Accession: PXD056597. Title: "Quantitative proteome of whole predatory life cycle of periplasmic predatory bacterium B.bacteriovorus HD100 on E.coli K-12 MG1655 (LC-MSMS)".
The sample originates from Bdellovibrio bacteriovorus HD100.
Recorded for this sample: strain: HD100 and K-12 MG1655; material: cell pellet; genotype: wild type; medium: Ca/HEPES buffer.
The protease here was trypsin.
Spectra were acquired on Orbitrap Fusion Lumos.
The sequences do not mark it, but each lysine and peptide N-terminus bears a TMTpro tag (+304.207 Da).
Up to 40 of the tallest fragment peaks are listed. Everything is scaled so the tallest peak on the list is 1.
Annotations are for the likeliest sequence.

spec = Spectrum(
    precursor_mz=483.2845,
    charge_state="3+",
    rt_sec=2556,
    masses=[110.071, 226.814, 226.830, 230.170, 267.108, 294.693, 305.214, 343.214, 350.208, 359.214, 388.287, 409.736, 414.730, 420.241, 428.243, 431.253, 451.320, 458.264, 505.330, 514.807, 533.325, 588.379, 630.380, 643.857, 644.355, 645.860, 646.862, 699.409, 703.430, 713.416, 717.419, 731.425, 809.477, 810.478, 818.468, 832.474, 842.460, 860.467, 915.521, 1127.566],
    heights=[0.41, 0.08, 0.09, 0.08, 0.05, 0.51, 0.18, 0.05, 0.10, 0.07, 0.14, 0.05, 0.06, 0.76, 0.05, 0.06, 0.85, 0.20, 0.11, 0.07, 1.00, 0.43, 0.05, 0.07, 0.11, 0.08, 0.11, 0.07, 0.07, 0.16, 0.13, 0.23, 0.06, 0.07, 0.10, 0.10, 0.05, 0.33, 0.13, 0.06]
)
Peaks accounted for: 451.32 -> y1 | 588.38 -> y2 | 294.69 -> y2 2+ | 717.42 -> y3 | 359.21 -> y3 2+ | 818.47 -> y4 | 409.74 -> y4 2+ | 915.52 -> y5 | 458.26 -> y5 2+ | 514.81 -> y6 2+ | 420.24 -> b1 | 533.33 -> b2 | 630.38 -> b3 | 731.43 -> b4 | 860.47 -> b5 | 699.41 -> y3-H2O | 350.21 -> y3-H2O 2+ | 713.42 -> b4-H2O | 842.46 -> b5-H2O | 505.33 -> a2 | 703.43 -> a4 | 832.47 -> a5 | 267.11 -> int EH | 110.07 -> imm H | 305.21 -> whole tag
Best match: DLPTEHK, 99%
Neutral mass: 1446.832 Da
Residues the ladder does not order: none